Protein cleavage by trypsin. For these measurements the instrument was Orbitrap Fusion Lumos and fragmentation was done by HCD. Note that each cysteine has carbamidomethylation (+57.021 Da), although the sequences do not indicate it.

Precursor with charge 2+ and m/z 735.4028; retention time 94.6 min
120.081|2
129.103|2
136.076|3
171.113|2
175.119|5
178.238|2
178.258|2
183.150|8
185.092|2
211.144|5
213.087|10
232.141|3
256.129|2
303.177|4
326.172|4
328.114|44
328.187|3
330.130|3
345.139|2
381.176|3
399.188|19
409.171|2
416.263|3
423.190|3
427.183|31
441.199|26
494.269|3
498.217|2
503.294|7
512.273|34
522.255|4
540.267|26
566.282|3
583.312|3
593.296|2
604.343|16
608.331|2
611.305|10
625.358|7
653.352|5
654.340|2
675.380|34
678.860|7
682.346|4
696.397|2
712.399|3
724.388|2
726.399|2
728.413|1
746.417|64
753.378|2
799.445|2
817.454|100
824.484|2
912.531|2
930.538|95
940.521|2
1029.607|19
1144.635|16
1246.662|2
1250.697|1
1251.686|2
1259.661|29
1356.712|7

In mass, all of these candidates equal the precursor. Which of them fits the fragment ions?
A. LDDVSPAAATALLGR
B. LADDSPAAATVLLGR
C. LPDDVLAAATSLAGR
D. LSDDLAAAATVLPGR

C - LPDDVLAAATSLAGR.

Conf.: confident, 98%
Peak identities: [(175.119, "y1"), (232.141, "y2"), (303.177, "y3"), (416.263, "y4"), (503.294, "y5"), (604.343, "y6"), (675.380, "y7"), (746.417, "y8"), (817.454, "y9"), (930.538, "y10"), (1029.607, "y11"), (1144.635, "y12"), (1259.661, "y13"), (1356.712, "y14"), (678.860, "y14(2+)"), (211.144, "b2"), (326.172, "b3"), (441.199, "b4"), (540.267, "b5"), (653.352, "b6"), (724.388, "b7"), (728.413, "y8-H2O"), (799.445, "y9-H2O"), (912.531, "y10-H2O"), (423.190, "b4-H2O"), (522.255, "b5-H2O"), (183.150, "a2"), (512.273, "a5"), (625.358, "a6"), (696.397, "a7"), (726.399, "precursor-H2O(2+)"), (185.092, "internal-PD-CO"), (213.087, "internal-PD"), (328.114, "internal-PDD"), (328.187, "internal-DVL"), (330.130, "internal-DDV"), (427.183, "internal-PDDV"), (611.305, "internal-PDDVLA")]